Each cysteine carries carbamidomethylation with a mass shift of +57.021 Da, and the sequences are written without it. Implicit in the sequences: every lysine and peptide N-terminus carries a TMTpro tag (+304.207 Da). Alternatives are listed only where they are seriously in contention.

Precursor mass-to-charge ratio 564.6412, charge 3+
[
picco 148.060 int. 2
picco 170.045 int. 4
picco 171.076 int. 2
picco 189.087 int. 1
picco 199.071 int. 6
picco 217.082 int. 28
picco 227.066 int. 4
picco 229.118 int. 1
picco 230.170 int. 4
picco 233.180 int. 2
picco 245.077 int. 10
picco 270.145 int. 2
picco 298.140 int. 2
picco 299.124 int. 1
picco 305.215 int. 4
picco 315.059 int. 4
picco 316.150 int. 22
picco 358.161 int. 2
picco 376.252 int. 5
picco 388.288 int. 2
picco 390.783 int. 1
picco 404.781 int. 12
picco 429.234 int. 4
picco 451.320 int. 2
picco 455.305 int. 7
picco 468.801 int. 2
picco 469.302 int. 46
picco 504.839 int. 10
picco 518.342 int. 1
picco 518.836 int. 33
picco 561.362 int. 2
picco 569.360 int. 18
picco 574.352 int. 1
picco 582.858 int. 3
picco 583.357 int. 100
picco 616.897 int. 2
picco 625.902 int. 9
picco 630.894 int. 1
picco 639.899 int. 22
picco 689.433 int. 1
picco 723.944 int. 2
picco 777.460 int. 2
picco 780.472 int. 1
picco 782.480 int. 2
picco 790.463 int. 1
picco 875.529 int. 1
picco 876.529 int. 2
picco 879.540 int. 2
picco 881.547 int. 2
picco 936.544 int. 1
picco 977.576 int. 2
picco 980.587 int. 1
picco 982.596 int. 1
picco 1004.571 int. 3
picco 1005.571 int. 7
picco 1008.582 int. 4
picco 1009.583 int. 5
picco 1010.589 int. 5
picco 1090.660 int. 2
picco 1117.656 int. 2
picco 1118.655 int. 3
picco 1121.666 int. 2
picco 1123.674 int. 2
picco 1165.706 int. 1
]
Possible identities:
1. AKEVELVS[Phospho]E, very high, 99%
Chemical formula: C59[13C]14H125N12[15N]4O26P; Precursor error: -1.3 ppm; Share of listed intensity explained: 67%; Bond coverage: 8 of 8; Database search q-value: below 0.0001; Protein's organism: Homo sapiens
Fragment annotation:
[
picco 148.060 int. 2 <y(1)>
picco 170.045 int. 4 <n/a>
picco 171.076 int. 2 <n/a>
picco 189.087 int. 1 <n/a>
picco 199.071 int. 6 <n/a>
picco 217.082 int. 28 <y(2)-H3PO4>
picco 227.066 int. 4 <n/a>
picco 229.118 int. 1 <int EV>
picco 230.170 int. 4 <n/a>
picco 233.180 int. 2 <n/a>
picco 245.077 int. 10 <n/a>
picco 270.145 int. 2 <n/a>
picco 298.140 int. 2 <n/a>
picco 299.124 int. 1 <n/a>
picco 305.215 int. 4 <intact tag>
picco 315.059 int. 4 <y(2)>
picco 316.150 int. 22 <y(3)-H3PO4>
picco 358.161 int. 2 <int EVE>
picco 376.252 int. 5 <b(1)>
picco 388.288 int. 2 <n/a>
picco 390.783 int. 1 <n/a>
picco 404.781 int. 12 <b(2)++>
picco 429.234 int. 4 <y(4)-H3PO4>
picco 451.320 int. 2 <n/a>
picco 455.305 int. 7 <n/a>
picco 468.801 int. 2 <n/a>
picco 469.302 int. 46 <b(3)++>
picco 504.839 int. 10 <n/a>
picco 518.342 int. 1 <n/a>
picco 518.836 int. 33 <b(4)++>
picco 561.362 int. 2 <n/a>
picco 569.360 int. 18 <n/a>
picco 574.352 int. 1 <b(5)-H2O++>
picco 582.858 int. 3 <n/a>
picco 583.357 int. 100 <b(5)++>
picco 616.897 int. 2 <n/a>
picco 625.902 int. 9 <n/a>
picco 630.894 int. 1 <b(6)-H2O++>
picco 639.899 int. 22 <b(6)++>
picco 689.433 int. 1 <b(7)++>
picco 723.944 int. 2 <b(8)-H3PO4++>
picco 777.460 int. 2 <n/a>
picco 780.472 int. 1 <n/a>
picco 782.480 int. 2 <n/a>
picco 790.463 int. 1 <int KEVE>
picco 875.529 int. 1 <n/a>
picco 876.529 int. 2 <n/a>
picco 879.540 int. 2 <n/a>
picco 881.547 int. 2 <n/a>
picco 936.544 int. 1 <n/a>
picco 977.576 int. 2 <n/a>
picco 980.587 int. 1 <n/a>
picco 982.596 int. 1 <n/a>
picco 1004.571 int. 3 <n/a>
picco 1005.571 int. 7 <n/a>
picco 1008.582 int. 4 <n/a>
picco 1009.583 int. 5 <n/a>
picco 1010.589 int. 5 <n/a>
picco 1090.660 int. 2 <n/a>
picco 1117.656 int. 2 <n/a>
picco 1118.655 int. 3 <n/a>
picco 1121.666 int. 2 <n/a>
picco 1123.674 int. 2 <n/a>
picco 1165.706 int. 1 <b(5)>
]

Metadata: The sample derives from Homo sapiens. Sample conditions: material: cortical organoids. Digest: trypsin. Spectra were acquired by HCD fragmentation; the instrument was Orbitrap Fusion Lumos.